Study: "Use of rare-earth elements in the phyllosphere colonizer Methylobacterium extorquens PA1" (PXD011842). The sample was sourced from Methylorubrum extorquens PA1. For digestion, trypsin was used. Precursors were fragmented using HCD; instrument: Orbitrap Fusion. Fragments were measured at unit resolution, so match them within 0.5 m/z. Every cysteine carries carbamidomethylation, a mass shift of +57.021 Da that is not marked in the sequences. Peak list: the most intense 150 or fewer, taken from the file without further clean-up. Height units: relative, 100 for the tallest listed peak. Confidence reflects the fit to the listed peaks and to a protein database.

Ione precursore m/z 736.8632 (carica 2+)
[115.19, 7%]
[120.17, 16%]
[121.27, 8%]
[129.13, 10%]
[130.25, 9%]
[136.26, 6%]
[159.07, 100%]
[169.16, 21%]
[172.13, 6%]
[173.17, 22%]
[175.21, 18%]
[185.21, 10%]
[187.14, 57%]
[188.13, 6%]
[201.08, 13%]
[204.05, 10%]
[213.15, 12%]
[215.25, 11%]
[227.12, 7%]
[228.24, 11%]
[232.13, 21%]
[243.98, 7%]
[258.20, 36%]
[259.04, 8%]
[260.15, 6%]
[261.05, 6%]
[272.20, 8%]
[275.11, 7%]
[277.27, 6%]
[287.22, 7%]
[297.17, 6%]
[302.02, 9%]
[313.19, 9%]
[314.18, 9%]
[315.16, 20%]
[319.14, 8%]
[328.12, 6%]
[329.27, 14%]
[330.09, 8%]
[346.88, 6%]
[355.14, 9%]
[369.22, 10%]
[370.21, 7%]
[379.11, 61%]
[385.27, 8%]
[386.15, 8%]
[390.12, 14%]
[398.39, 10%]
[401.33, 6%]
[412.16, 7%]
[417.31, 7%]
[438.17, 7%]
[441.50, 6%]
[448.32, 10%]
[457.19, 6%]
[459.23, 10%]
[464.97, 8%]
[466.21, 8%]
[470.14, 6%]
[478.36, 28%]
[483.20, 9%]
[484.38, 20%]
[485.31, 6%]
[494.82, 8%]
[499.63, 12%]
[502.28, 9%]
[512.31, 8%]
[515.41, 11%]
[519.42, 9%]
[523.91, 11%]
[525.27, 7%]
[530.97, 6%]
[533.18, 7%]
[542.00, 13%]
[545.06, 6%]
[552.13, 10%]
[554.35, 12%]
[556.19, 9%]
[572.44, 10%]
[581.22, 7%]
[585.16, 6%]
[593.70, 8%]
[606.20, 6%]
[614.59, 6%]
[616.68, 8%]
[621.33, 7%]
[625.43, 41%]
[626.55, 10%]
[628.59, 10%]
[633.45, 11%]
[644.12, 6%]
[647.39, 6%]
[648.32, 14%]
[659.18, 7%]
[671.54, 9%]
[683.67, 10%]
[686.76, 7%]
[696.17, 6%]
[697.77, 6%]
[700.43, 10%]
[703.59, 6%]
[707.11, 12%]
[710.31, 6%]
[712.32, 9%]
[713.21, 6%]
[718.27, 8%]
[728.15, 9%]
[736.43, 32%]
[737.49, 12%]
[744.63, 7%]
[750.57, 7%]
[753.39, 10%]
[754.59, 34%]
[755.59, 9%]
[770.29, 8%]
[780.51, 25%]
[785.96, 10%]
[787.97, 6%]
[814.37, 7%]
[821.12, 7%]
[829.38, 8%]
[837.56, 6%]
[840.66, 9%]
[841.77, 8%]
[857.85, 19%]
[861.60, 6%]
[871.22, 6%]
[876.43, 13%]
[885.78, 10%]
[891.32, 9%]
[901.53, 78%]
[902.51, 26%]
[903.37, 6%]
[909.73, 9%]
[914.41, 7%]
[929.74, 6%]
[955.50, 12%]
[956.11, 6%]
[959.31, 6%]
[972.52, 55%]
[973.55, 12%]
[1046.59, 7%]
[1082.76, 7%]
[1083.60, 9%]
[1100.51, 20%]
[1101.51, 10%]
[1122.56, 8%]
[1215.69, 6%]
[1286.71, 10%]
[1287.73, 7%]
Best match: SVADQAFEFVFGR
How sure: high, 99%
Modifications: none
Chemical formula: C68H97N17O20
Calculated monoisotopic mass: 1471.7096 Da
Share of listed intensity explained: 41%
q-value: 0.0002
Neutral mass: 1471.712 Da
Residues the ladder does not order: S1-V2
Identified fragments:
- imm(F), 120.17
- a2+, 159.07
- b2-H2O+, 169.16
- y1+, 175.21
- b2+, 187.14
- y2+, 232.13
- b3+, 258.20
- b4-H2O+, 355.14
- y3+, 379.11
- y4+, 478.36
- b5-H2O+, 483.20
- b6-H2O+, 554.35
- b6+, 572.44
- y5+, 625.43
- y5+ iso1, 626.55
- parent-H2O++, 728.15
- y6+, 754.59
- y6+ iso1, 755.59
- y7+, 901.53
- y7+ iso1, 902.51
- y8-NH3+, 955.50
- y8+, 972.52
- y8+ iso1, 973.55
- y9-NH3+, 1083.60
- y9+, 1100.51
- y9+ iso1, 1101.51
- y10+, 1215.69
- y11+, 1286.71
- y11+ iso1, 1287.73